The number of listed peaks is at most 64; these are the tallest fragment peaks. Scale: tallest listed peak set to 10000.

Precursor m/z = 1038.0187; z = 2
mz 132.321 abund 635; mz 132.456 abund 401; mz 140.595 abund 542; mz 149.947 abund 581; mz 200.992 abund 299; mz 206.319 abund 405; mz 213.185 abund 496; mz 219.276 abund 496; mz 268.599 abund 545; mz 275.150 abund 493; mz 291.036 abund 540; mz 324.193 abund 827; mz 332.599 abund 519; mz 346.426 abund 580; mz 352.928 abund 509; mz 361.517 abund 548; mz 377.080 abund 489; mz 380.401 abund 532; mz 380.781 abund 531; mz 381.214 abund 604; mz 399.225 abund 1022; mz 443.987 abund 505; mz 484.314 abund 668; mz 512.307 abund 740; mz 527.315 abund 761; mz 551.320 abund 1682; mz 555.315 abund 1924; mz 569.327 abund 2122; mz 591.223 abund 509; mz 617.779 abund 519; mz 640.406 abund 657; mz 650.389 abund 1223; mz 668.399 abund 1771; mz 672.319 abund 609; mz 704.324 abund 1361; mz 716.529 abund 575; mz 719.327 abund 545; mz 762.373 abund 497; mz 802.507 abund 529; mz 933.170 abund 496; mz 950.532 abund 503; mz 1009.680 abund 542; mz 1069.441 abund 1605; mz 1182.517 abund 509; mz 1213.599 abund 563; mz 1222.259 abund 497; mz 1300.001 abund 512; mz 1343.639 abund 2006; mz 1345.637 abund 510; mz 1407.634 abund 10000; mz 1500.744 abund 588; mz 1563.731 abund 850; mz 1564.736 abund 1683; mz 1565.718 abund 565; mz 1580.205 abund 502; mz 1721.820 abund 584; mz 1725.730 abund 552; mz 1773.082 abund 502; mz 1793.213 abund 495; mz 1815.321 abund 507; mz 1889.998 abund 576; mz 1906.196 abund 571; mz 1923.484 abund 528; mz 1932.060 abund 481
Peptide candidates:
#1 EVLGIGVPQITASM(+15.99)DC(+57.02)AAAR (good, 90%)
Modified residues: oxidation on M14 and carbamidomethylation on C16 | Mass error: +2.0 ppm | Share of listed intensity explained: 51% | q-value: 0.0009 | Precursor neutral mass: 2074.023 Da | Residues the ladder does not order: E1-G4, P8-Q9, T11-R20
Peaks accounted for:
324.193  b3-18
381.214  b4-18
399.225  b4
484.314  a5
512.307  b5
551.320  b6-18
569.327  b6
640.406  a7
650.389  b7-18
668.399  b7
672.319  y13-64^2
704.324  y13^2
1069.441  y10
1182.517  y11
1343.639  y13-64
1407.634  y13
1563.731  y15

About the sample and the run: Sample organism: Dehalococcoides mccartyi CBDB1. Experimental condition: strain: CBDB1; material: cells; medium: carbonate-buffered synthetic medium with acetate, hydrogen and 1,2,3-trichlorobenzene. For digestion, trypsin was used.